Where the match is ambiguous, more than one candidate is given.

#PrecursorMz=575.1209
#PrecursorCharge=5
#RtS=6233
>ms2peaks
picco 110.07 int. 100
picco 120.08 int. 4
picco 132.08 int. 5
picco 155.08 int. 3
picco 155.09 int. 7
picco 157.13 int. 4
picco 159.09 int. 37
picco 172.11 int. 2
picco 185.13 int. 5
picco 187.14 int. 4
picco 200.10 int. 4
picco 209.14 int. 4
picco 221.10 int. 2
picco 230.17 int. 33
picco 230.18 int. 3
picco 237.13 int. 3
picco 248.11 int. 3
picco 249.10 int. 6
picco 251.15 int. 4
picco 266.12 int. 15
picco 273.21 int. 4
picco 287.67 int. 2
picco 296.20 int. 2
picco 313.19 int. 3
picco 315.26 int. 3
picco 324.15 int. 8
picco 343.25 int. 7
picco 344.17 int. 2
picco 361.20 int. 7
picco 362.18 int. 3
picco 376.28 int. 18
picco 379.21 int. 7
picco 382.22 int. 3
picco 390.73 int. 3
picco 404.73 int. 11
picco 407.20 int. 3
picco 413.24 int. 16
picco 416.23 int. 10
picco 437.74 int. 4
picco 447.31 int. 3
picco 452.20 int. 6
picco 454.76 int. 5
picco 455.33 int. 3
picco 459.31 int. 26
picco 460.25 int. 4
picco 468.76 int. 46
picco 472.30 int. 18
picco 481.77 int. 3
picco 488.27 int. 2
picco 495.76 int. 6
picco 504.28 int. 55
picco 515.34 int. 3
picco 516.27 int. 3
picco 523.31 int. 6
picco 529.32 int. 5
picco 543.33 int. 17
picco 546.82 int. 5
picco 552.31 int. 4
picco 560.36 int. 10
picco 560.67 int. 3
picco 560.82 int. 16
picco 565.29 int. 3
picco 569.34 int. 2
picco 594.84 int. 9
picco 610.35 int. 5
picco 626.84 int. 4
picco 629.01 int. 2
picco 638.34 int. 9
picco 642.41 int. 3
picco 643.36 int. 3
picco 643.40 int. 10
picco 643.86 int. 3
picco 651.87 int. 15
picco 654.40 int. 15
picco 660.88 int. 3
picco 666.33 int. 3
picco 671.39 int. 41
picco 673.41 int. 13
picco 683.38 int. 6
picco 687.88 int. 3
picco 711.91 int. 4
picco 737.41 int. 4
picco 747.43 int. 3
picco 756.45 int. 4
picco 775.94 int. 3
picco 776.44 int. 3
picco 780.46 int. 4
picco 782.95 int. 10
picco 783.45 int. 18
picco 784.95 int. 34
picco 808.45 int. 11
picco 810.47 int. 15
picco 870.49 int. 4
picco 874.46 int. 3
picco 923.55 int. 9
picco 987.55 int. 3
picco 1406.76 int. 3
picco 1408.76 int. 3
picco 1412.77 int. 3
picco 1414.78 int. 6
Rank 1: (tmt)-LEAQHQALVTLWHQLHVDM(ox)K(tmt)
Assignment confidence: confident, 99%
Mods: a TMT 6/10/11-plex tag on the N-terminus, oxidation on M19 and a TMT 6/10/11-plex tag on K20 | Formula: C124[13C]8H209N33[15N]2O34S | Calculated mass: 2870.5631 Da | Precursor mass error: +1.7 ppm | Bond coverage: 17 of 19 | Taxon: Homo sapiens | Residues the ladder does not order: L11-W12, H13-Q14
Labelled peaks: 376.28 = y1; 523.31 = y2; 638.34 = y3; 737.41 = y4; 874.46 = y5; 437.74 = y5(2+); 987.55 = y6; 626.84 = y8(2+); 343.25 = b1; 472.30 = b2; 543.33 = b3; 671.39 = b4; 808.45 = b5; 404.73 = b5(2+); 468.76 = b6(2+); 504.28 = b7(2+); 560.82 = b8(2+); 610.35 = b9(2+); 660.88 = b10(2+); 629.01 = b14(3+); 459.31 = y2-64; 673.41 = y4-64; 810.47 = y5-64; 923.55 = y6-64; 594.84 = y8-64(2+); 460.25 = b6-17(2+); 495.76 = b7-17(2+); 552.31 = b8-17(2+); 651.87 = b10-18(2+); 315.26 = a1; 515.34 = a3; 643.40 = a4; 780.46 = a5; 157.13 = internal AL-28; 172.11 = internal AQ-28; 185.13 = internal AL; 200.10 = internal AQ; 209.14 = internal HV-28; 237.13 = internal HV; 251.15 = internal LH; 266.12 = internal QH; 313.19 = internal QAL; 324.15 = internal WH; 379.21 = internal HQL; 452.20 = internal WHQ; 516.27 = internal HQLH; 565.29 = internal LWHQ; 110.07 = immonium H; 159.09 = immonium W; 230.17 = intact tag

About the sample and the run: The sample analysed here came from Homo sapiens. Experimental condition: run type: fraction series; material: cells; fraction: 7. enzyme=trypsin. Instrument: Q Exactive HF; fragmentation: HCD.